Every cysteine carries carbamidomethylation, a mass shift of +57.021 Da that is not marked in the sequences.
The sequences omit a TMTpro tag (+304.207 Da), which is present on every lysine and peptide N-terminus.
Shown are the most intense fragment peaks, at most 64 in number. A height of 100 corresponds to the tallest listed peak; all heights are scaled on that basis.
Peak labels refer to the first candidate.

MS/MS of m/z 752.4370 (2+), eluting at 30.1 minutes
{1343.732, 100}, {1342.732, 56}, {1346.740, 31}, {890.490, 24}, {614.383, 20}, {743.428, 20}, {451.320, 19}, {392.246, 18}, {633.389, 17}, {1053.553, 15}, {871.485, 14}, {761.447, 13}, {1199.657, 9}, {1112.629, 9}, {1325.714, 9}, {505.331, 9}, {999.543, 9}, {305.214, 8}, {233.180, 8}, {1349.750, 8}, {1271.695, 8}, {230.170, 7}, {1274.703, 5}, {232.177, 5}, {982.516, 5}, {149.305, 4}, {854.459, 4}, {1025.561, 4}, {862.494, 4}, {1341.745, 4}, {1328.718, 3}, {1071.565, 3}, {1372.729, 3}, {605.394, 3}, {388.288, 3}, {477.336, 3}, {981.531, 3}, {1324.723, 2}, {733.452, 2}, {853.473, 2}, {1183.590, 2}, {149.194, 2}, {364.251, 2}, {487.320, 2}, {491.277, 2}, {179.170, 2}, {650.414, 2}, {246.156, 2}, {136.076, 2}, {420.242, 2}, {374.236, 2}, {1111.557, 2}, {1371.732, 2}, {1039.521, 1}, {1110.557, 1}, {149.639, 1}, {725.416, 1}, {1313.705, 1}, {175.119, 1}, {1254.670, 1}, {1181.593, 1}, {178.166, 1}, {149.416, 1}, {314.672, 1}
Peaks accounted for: 136.076 Imm-Y | 305.214 tag ion | 364.251 a1 | 392.246 b1 | 451.320 y1 | 477.336 a2 | 487.320 b2-18 | 505.331 b2 | 605.394 a3 | 614.383 y2 | 633.389 b3 | 725.416 y3-18 | 733.452 a4 | 743.428 y3 | 761.447 b4 | 853.473 y4-18 | 854.459 y4-17 | 862.494 a5 | 871.485 y4 | 890.490 b5 | 981.531 y5-18 | 982.516 y5-17 | 999.543 y5 | 1025.561 a6 | 1053.553 b6 | 1112.629 y6
Top hit: SLQQEYK
Confidence: 99%
Modified residues: only the fixed ones
Molecular formula: C55[13C]14H112N12[15N]4O20
Calculated monoisotopic mass: 1502.8590 Da
Explained intensity: 44%
Backbone bonds with an ion: 6 of 6
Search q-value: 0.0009
Organism: Mus musculus
Observed mass: 1502.859 Da
Termini: one end was not made by the enzyme
Residues whose order the peaks leave open: none

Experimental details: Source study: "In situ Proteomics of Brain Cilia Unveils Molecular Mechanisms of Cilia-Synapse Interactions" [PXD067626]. The specimen is from Mus musculus. Proteolytic enzyme: trypsin. Dissociation method: HCD.